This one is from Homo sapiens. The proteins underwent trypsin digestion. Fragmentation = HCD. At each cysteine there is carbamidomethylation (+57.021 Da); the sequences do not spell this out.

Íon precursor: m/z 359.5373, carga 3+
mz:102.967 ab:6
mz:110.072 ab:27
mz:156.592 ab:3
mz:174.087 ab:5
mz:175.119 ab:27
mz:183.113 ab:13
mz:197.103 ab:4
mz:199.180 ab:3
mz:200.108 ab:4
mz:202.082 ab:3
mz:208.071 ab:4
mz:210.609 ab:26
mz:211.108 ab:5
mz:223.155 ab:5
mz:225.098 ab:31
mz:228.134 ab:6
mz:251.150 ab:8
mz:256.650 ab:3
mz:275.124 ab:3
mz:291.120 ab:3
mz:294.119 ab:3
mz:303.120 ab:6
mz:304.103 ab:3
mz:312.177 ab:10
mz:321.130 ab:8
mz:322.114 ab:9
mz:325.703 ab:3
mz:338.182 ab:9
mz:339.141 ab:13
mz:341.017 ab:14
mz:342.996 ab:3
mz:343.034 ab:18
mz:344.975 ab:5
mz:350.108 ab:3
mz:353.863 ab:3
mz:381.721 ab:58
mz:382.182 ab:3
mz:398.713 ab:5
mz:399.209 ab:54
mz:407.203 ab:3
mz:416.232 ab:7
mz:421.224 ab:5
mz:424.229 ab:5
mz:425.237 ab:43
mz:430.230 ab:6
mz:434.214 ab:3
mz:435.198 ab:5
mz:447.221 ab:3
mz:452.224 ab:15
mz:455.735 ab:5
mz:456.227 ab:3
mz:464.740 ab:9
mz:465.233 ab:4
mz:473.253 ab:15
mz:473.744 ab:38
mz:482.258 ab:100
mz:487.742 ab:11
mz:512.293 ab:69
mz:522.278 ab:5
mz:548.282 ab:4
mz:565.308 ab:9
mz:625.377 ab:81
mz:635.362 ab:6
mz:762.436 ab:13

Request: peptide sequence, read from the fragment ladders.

The precursor ion (m/z 359.5373, charge 3+) has a neutral mass of 1075.590 Da.

y series | from C-terminus | start H2O + H+ (19.018):
y1 175.119: +156.101 = R
y2 312.177: +137.058 = H
y3 399.209: +87.032 = S
y4 512.293: +113.084 = L/I
y5 625.377: +113.084 = L/I
y6 762.436: +137.059 = H
The whole peptide (MH+) lies 314.16 above the last y ion, matching a gap that may be K + W (this step gives no order)

b fragments, read from the N-terminus, starting with one proton (1.007):
b2 228.134: +227.127 = a gap that may be A + R, or L/I + N, or Q + V (this step gives no order)
b4 452.224: +224.090 = a gap that may be H + S (this step gives no order)
b5 565.308: +113.084 = L/I

Between the cleavages of b 228.134 and y 762.436, by the precursor mass: 87.03 = S

Combined: <227.127>SHLLSHR. These steps give only the mass of each gap. L = Leu or Ile.

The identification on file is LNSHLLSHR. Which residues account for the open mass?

227.127 = LN (calculated 227.127)
Total: 1075.589 Da calculated, 1075.590 Da from the precursor.

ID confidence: very strong, 99%
Interpreted peaks:
y1+: 175.119
y2+: 312.177
y2++: 156.592
y3+: 399.209
y3++: 200.108
y4+: 512.293
y4++: 256.650
y5+: 625.377
y6+: 762.436
y6++: 381.721
y7++: 425.237
y8++: 482.258
b2+: 228.134
b4+: 452.224
b5+: 565.308
y3-NH3+: 382.182
y7-H2O++: 416.232
y8-H2O++: 473.253
y8-NH3++: 473.744
b2-NH3+: 211.108
b4-H2O+: 434.214
b4-NH3+: 435.198
b5-NH3+: 548.282
a4+: 424.229
parent-NH3+++: 353.863
int NS-CO: 174.087
int SH-CO: 197.103
int NS: 202.082
int HL-CO: 223.155
int SH: 225.098
int HL: 251.150
int NSH-H2O: 321.130
int SHL: 338.182
int NSH: 339.141
H immonium: 110.072